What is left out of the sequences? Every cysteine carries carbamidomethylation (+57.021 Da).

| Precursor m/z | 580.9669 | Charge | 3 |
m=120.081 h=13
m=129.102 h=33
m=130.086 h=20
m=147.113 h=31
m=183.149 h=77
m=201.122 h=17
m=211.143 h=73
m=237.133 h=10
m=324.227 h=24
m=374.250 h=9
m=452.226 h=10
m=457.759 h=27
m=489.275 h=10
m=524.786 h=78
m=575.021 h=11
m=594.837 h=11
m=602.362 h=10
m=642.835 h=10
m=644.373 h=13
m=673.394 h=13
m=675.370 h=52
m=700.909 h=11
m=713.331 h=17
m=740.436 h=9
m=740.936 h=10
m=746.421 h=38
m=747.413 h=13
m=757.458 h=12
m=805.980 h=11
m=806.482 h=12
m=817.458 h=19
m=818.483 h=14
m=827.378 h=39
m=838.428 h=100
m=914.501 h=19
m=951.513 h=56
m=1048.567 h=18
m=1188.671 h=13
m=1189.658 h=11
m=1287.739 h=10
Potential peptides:
1) HVNTFGGNPAACALALK (confidence 90%)
Chemical formula: C76H121N23O22S
Bonds covered: 7 of 16
Species: Bacillus atrophaeus
Order not fixed by the main ion series: H1-V2, N3-T4, F5-G7, A11-L16
Fragment ions: 120.081 immonium F, 129.102 y1-H2O, 130.086 y1-NH3, 147.113 y1, 237.133 b2, 452.226 b4, 457.759 y9²⁺, 713.331 b7, 746.421 y7, 817.458 y8, 827.378 b8, 914.501 y9
Probably mixed in: LPLYGQELTK (2+), giving 211.143 b2, 324.227 b3, 838.428 y7, 951.513 y8, 1048.567 y9

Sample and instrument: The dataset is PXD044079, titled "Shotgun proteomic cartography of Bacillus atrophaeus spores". Material from Bacillus atrophaeus ATCC 9372 was analysed. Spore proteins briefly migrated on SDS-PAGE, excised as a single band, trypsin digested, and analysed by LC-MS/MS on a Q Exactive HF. Sample conditions: strain: ATCC 9372; material: spores; extract: SDS-PAGE single band, trypsin digest. Cleavage enzyme: trypsin. Instrument = Q Exactive HF.